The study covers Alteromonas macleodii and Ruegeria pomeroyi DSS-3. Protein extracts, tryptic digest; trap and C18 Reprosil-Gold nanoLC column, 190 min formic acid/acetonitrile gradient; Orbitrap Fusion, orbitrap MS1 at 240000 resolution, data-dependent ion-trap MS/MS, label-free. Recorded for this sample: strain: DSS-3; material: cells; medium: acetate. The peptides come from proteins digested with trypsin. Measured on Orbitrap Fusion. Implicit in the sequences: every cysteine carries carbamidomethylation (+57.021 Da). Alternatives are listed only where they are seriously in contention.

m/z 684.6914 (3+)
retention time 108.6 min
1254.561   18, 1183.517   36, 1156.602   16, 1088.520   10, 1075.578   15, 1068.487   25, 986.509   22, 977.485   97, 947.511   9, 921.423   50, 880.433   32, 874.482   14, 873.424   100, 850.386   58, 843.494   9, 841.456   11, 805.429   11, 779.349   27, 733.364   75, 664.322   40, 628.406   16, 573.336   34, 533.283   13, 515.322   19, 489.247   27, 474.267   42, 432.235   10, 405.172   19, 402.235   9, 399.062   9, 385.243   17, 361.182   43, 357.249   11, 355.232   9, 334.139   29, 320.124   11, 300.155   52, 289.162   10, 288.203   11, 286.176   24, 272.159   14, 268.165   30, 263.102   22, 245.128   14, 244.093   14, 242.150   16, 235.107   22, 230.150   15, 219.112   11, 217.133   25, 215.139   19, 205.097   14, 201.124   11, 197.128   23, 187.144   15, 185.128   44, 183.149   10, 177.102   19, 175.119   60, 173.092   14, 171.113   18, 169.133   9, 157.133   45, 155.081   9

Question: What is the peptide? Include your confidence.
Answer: TKTAIIGFDQPFCVIGER (confidence 99%)

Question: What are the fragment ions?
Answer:
977.485: y(8)
733.364: y(6)
175.119: y(1)
361.182: y(3)
474.267: y(4)
573.336: y(5)
880.433: y(7)
268.165: internal TAI-H2O
489.247: y(8)++
286.176: internal TAI
515.322: b(5)
628.406: b(6)
230.150: b(2)
1075.578: b(10)
320.124: internal GFD
1088.520: y(9)-NH3
402.235: b(4)
947.511: b(9)
355.232: internal AIIG
Further peaks fit a co-eluting peptide: IADFAADMTAWR (2+, m/z 684.32): b(2) 185.128, b(3) 300.155, y(3) 432.235, y(4) 533.283, y(5) 664.322, y(6) 779.349, y(7) 850.386, y(8) 921.423, y(9) 1068.487, y(10) 1183.517, y(11) 1254.561